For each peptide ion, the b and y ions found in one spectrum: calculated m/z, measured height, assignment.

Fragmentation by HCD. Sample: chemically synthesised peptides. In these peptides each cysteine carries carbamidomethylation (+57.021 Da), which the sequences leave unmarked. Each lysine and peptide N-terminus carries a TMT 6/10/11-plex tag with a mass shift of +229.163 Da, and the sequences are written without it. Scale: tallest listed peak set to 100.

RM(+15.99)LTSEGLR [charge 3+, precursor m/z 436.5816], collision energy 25
-----
175.12, int 86 [y1]
193.64, int 14 [b1²⁺]
267.16, int 29 [b2²⁺]
345.22, int 57 [y3]
474.27, int 29 [y4]
482.26, int 43 [b6²⁺]
510.77, int 57 [b7²⁺]
561.30, int 100 [y5]
567.31, int 71 [b8²⁺]
662.35, int 43 [y6]
775.43, int 29 [y7]
-----

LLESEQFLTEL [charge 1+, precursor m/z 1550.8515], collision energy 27
-----
343.25, int 10 [b1]
456.34, int 12 [b2]
585.38, int 29 [b3]
672.41, int 13 [b4]
801.46, int 44 [b5]
929.51, int 65 [b6]
1076.58, int 82 [b7]
1189.67, int 100 [b8]
1290.71, int 48 [b9]
1419.76, int 56 [b10]
-----

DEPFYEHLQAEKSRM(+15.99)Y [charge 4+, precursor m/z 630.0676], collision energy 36
-----
182.08, int 3 [y1]
345.20, int 22 [b1]
465.26, int 4 [y5²⁺]
474.24, int 100 [b2]
503.27, int 8 [y10³⁺]
565.30, int 7 [y7²⁺]
571.29, int 33 [b3]
574.27, int 40 [b7²⁺]
629.33, int 21 [y8²⁺]
649.34, int 4 [b12³⁺]
649.66, int 7 [y13³⁺]
678.35, int 3 [b13³⁺]
682.01, int 2 [y14³⁺]
685.87, int 26 [y9²⁺]
694.84, int 4 [b9²⁺]
718.36, int 96 [b4]
730.36, int 2 [b10²⁺]
754.40, int 13 [y10²⁺]
794.88, int 3 [b11²⁺]
818.92, int 5 [y11²⁺]
881.42, int 31 [b5]
900.45, int 2 [y12²⁺]
1010.47, int 54 [b6]
-----

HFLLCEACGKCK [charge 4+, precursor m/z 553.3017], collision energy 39
-----
184.12, int 3 [b1²⁺]
257.65, int 20 [b2²⁺]
314.19, int 21 [b3²⁺]
367.23, int 78 [b1]
370.74, int 10 [b4²⁺]
370.88, int 2 [y5³⁺]
376.28, int 17 [y1]
447.29, int 7 [y3²⁺]
450.75, int 4 [b5²⁺]
475.80, int 44 [y4²⁺]
514.30, int 100 [b2]
536.31, int 14 [y2]
555.81, int 66 [y5²⁺]
591.33, int 72 [y6²⁺]
627.38, int 73 [b3]
655.85, int 46 [y7²⁺]
735.87, int 50 [y8²⁺]
740.47, int 24 [b4]
792.41, int 11 [y9²⁺]
900.50, int 2 [b5]
1029.54, int 2 [b6]
-----

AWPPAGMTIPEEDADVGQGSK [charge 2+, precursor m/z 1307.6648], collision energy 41
-----
301.21, int 100 [b1]
376.28, int 12 [y1]
463.31, int 9 [y2]
487.29, int 52 [b2]
520.33, int 23 [y3]
584.34, int 5 [b3]
648.39, int 9 [y4]
705.41, int 33 [y5]
752.43, int 3 [b5]
804.48, int 34 [y6]
809.45, int 5 [b6]
919.50, int 10 [y7]
940.49, int 5 [b7]
990.54, int 15 [y8]
1041.54, int 8 [b8]
1105.57, int 5 [y9]
1154.62, int 2 [b9]
1234.61, int 6 [y10]
1460.71, int 26 [y12]
-----

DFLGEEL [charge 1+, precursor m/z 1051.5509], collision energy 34
-----
345.20, int 100 [b1]
492.27, int 84 [b2]
605.35, int 38 [b3]
662.37, int 25 [b4]
791.41, int 27 [b5]
920.46, int 15 [b6]
-----

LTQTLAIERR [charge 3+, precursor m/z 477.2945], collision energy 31
-----
166.11, int 100 [y2²⁺]
175.12, int 47 [y1]
230.63, int 1 [y3²⁺]
287.18, int 8 [y4²⁺]
322.70, int 12 [y5²⁺]
331.22, int 8 [y2]
343.25, int 9 [b1]
379.24, int 8 [y6²⁺]
429.76, int 5 [y7²⁺]
444.30, int 13 [b2]
460.26, int 12 [y3]
493.79, int 3 [y8²⁺]
544.31, int 11 [y9²⁺]
572.36, int 35 [b3]
573.35, int 19 [y4]
628.38, int 37 [b9²⁺]
644.38, int 25 [y5]
673.41, int 56 [b4]
757.47, int 5 [y6]
786.49, int 13 [b5]
857.53, int 17 [b6]
858.52, int 8 [y7]
970.61, int 8 [b7]
1099.66, int 29 [b8]
-----

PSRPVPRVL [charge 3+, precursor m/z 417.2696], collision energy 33
-----
132.10, int 14 [y1]
231.17, int 7 [y2]
242.67, int 3 [y4²⁺]
285.68, int 100 [b3²⁺]
327.22, int 13 [b1]
334.21, int 2 [b4²⁺]
340.73, int 5 [y6²⁺]
383.74, int 39 [b5²⁺]
387.27, int 2 [y3]
414.26, int 22 [b2]
418.78, int 2 [y7²⁺]
432.27, int 5 [b6²⁺]
462.29, int 4 [y8²⁺]
484.32, int 85 [y4]
510.32, int 3 [b7²⁺]
570.36, int 2 [b3]
583.39, int 6 [y5]
680.45, int 64 [y6]
-----

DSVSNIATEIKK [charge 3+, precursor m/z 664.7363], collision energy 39
-----
345.20, int 71 [b1]
367.27, int 12 [y2²⁺]
376.28, int 75 [y1]
423.81, int 47 [y3²⁺]
432.23, int 57 [b2]
488.33, int 22 [y4²⁺]
531.30, int 47 [b3]
538.86, int 35 [y5²⁺]
574.38, int 33 [y6²⁺]
618.33, int 33 [b4]
630.92, int 16 [y7²⁺]
687.94, int 10 [y8²⁺]
731.46, int 27 [y9²⁺]
732.37, int 100 [b5]
733.53, int 31 [y2]
780.99, int 8 [y10²⁺]
808.97, int 16 [b11²⁺]
824.51, int 20 [y11²⁺]
845.46, int 33 [b6]
846.62, int 16 [y3]
916.49, int 22 [b7]
975.66, int 14 [y4]
1017.54, int 6 [b8]
1076.71, int 20 [y5]
1146.58, int 10 [b9]
1259.67, int 4 [b10]
-----

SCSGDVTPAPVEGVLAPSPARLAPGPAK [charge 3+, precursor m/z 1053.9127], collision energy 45
-----
317.20, int 10 [b1]
376.28, int 11 [y1]
447.31, int 1 [y2]
477.23, int 9 [b2]
544.37, int 9 [y3]
564.26, int 7 [b3]
601.39, int 7 [y4]
621.29, int 7 [b4]
695.92, int 3 [y12²⁺]
698.44, int 37 [y5]
731.44, int 2 [y13²⁺]
736.31, int 100 [b5]
769.48, int 7 [y6]
835.38, int 24 [b6]
866.03, int 1 [y16²⁺]
882.56, int 2 [y7]
936.43, int 27 [b7]
1028.61, int 1 [y19²⁺]
1104.52, int 14 [b9]
1206.75, int 3 [y10]
1293.78, int 1 [y11]
1390.84, int 13 [y12]
1461.87, int 6 [y13]
1574.96, int 4 [y14]
1731.05, int 2 [y16]
-----

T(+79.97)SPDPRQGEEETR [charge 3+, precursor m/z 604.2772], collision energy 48
-----
175.12, int 61 [y1]
276.17, int 100 [y2]
405.21, int 14 [y3]
411.18, int 12 [b1]
498.22, int 4 [b2]
502.74, int 5 [y8²⁺]
534.25, int 17 [y4]
551.27, int 74 [y9²⁺]
663.29, int 4 [y5]
710.30, int 10 [b4]
720.32, int 20 [y6]
848.37, int 19 [y7]
-----

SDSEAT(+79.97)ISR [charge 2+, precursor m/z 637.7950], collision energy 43
-----
175.12, int 100 [y1]
262.15, int 26 [y2]
317.20, int 17 [b1]
375.24, int 26 [y3]
432.23, int 71 [b2]
519.26, int 27 [b3]
648.30, int 71 [b4]
719.34, int 32 [b5]
-----

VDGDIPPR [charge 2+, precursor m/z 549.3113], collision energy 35
-----
175.12, int 12 [y1]
272.17, int 4 [y2]
329.24, int 7 [b1]
369.22, int 19 [y3]
444.27, int 19 [b2]
482.31, int 100 [y4]
501.29, int 2 [b3]
616.31, int 99 [b4]
654.36, int 12 [y6]
729.40, int 21 [b5]
769.38, int 6 [y7]
826.45, int 2 [b6]
-----